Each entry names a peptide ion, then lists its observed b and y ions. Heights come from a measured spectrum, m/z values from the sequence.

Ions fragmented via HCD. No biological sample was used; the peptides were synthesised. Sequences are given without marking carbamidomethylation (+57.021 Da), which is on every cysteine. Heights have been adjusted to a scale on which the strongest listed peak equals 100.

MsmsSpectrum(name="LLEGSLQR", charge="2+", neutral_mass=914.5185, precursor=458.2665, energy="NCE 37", msms={175.119: (23, "y1+"), 227.175: (16, "b2+"), 303.178: (8, "y2+"), 416.262: (5, "y3+"), 503.294: (6, "y4+"), 560.315: (58, "y5+"), 689.358: (100, "y6+"), 802.442: (24, "y7+")})

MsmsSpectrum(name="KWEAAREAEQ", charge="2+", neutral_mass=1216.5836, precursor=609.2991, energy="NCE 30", msms={147.076: (46, "y1+"), 315.182: (11, "b2+"), 444.224: (9, "b3+"), 471.743: (3, "b8++"), 515.261: (3, "b4+"), 536.265: (23, "b9++"), 545.252: (9, "y9++"), 632.300: (3, "y5+"), 703.337: (14, "y6+"), 742.399: (3, "b6+"), 774.374: (37, "y7+"), 871.442: (9, "b7+"), 903.417: (100, "y8+"), 942.479: (9, "b8+"), 1071.522: (20, "b9+"), 1089.496: (94, "y9+")})

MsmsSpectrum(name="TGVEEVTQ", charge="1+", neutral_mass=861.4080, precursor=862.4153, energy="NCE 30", msms={147.076: (14, "y1+"), 159.076: (11, "b2+"), 248.124: (42, "y2+"), 258.145: (41, "b3+"), 347.193: (6, "y3+"), 387.187: (47, "b4+"), 476.235: (8, "y4+"), 516.230: (100, "b5+"), 615.298: (48, "b6+"), 716.346: (9, "b7+")})

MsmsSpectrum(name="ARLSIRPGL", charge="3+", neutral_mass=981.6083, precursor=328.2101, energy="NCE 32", msms={132.102: (34, "y1+"), 228.146: (70, "b2+"), 286.176: (63, "y3+"), 341.230: (25, "b3+"), 349.227: (68, "b6++"), 397.753: (20, "b7++"), 426.264: (93, "b8++"), 428.262: (68, "b4+"), 442.277: (100, "y4+"), 541.346: (38, "b5+"), 555.361: (43, "y5+"), 642.393: (16, "y6+")})

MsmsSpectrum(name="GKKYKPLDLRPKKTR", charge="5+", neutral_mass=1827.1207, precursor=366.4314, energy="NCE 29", msms={175.119: (4, "y1+"), 186.124: (5, "b2+"), 202.634: (3, "y3++"), 276.167: (16, "y2+"), 300.203: (100, "y7+++"), 303.192: (7, "b5++"), 314.219: (2, "b3+"), 315.208: (5, "y5++"), 351.719: (1, "b6++"), 376.240: (2, "y9+++"), 393.259: (5, "y6++"), 404.262: (8, "y3+"), 408.261: (2, "b7++"), 408.591: (17, "y10+++"), 449.801: (15, "y7++"), 465.774: (17, "b8++"), 477.282: (4, "b4+"), 507.314: (13, "y8++"), 563.856: (10, "y9++"), 605.377: (2, "b5+"), 612.383: (5, "y10++"), 629.409: (1, "y5+")})

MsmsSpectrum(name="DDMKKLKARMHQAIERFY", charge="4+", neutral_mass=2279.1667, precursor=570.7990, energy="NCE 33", msms={182.081: (100, "y1+"), 231.061: (37, "b2+"), 329.150: (1, "y2+"), 364.192: (3, "y5++"), 430.239: (1, "b7++"), 452.241: (5, "b11+++"), 463.740: (1, "y7++"), 485.251: (4, "y3+"), 494.927: (17, "b12+++"), 517.273: (2, "y12+++"), 518.606: (11, "b13+++"), 554.968: (2, "y13+++"), 556.301: (1, "b14+++"), 597.666: (7, "y14+++"), 614.293: (17, "y4+"), 640.365: (9, "y15+++"), 677.858: (14, "b11++"), 684.045: (7, "y16+++"), 711.359: (6, "y11++"), 722.387: (3, "y17+++"), 727.377: (16, "y5+"), 741.887: (2, "b12++"), 775.406: (5, "y12++"), 777.406: (3, "b13++"), 798.414: (12, "y6+"), 831.948: (3, "y13++"), 895.996: (2, "y14++"), 926.473: (1, "y7+")})

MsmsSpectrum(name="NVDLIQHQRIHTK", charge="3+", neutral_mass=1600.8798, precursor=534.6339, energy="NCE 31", msms={147.113: (4, "y1+"), 214.119: (15, "b2+"), 248.160: (5, "y2+"), 329.146: (5, "b3+"), 385.219: (3, "y3+"), 442.230: (1, "b4+"), 460.265: (5, "y7++"), 524.294: (9, "y8++"), 580.836: (14, "y9++"), 637.378: (23, "y10++"), 654.405: (2, "y5+"), 677.871: (3, "b11++"), 694.891: (100, "y11++"), 744.426: (7, "y12++"), 782.463: (5, "y6+"), 919.522: (4, "y7+"), 1047.581: (2, "y8+")})